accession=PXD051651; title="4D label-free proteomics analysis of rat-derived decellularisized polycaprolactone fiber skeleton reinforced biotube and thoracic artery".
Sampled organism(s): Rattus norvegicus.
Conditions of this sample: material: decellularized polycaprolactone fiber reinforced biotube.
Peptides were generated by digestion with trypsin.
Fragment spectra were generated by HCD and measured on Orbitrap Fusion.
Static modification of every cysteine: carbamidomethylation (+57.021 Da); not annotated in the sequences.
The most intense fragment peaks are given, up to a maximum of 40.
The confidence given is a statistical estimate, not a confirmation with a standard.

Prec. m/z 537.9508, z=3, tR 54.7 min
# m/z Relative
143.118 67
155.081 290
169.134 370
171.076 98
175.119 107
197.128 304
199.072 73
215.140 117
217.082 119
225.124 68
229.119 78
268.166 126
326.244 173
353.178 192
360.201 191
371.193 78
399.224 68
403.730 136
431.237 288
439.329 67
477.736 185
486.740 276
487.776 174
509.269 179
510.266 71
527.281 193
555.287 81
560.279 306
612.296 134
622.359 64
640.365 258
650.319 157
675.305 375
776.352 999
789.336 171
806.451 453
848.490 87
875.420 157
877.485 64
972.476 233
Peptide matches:
  ELQVGIPVTDEAGQR | 99%
PTMs: none | Calculated monoisotopic mass: 1610.8264 Da | Mass error: +2.6 ppm | Share of listed intensity explained: 69% | Backbone bonds with an ion: 10 of 14 | Species: Rattus norvegicus | Neutral mass: 1610.831 Da | Residues whose order the peaks leave open: E1-Q3, V4-G5, G13-Q14
Fragment assignments: 175.119 [y1+] | 360.201 [y3+] | 431.237 [y4+] | 560.279 [y5+] | 675.305 [y6+] | 776.352 [y7+] | 875.420 [y8+] | 972.476 [y9+] | 486.740 [y9++] | 371.193 [b3+] | 527.281 [b5+] | 640.365 [b6+] | 477.736 [y9-H2O++] | 225.124 [b2-H2O+] | 353.178 [b3-H2O+] | 509.269 [b5-H2O+] | 622.359 [b6-H2O+] | 215.140 [a2+] | 169.134 [int(PV-CO)] | 197.128 [int(PV)] | 199.072 [int(TD-H2O)] | 217.082 [int(TD)] | 268.166 [int(GIP)]